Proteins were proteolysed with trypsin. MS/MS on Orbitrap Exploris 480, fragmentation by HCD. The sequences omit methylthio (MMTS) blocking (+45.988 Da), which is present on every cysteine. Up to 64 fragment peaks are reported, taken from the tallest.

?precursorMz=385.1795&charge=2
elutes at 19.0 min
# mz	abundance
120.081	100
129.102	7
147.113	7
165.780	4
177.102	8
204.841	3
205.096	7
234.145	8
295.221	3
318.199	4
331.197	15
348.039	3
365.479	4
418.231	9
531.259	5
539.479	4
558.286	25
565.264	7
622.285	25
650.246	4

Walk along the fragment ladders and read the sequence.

Neutral mass 768.344 Da (precursor m/z 385.1795, 2+).

y ladder from the C-terminus, baseline water + proton = 19.018:
y1 147.113: +128.095 = K
y2 234.145: +87.032 = S
y3 331.197: +97.052 = P
y4 418.231: +87.034 = S
y5 565.264: +147.033 = M(+15.99)
y6 622.285: +57.021 = G
Step from the last y ion to MH+: 147.07 = F

Matched to FGM[Oxidation]SPSK, 768.348 Da calc.

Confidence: 99%
Matched peaks: 120.081 is immonium F, 622.285 is y6+, 558.286 is y6-CH4SO+, 331.197 is y3+, 418.231 is y4+, 177.102 is a2+, 234.145 is y2+, 565.264 is y5+, 205.096 is b2+, 129.102 is y1-H2O+, 147.113 is y1+